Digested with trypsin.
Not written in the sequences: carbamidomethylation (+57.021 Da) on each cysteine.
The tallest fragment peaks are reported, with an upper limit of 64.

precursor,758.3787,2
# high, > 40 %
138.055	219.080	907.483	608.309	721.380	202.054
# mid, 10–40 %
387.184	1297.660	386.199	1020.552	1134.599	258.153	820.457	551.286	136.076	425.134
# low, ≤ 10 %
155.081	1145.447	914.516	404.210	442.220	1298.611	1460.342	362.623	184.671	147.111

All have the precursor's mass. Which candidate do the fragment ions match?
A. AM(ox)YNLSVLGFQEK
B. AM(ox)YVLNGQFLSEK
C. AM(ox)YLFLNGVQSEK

A.

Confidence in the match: firm
Peak annotations:
147.111  y1
404.210  y3
551.286  y4
608.309  y5
721.380  y6
820.457  y7
907.483  y8
1020.552  y9
1134.599  y10
1297.660  y11
219.080  b2
386.199  y3-H2O
387.184  y3-NH3
155.081  b2-CH4SO
136.076  imm(Y)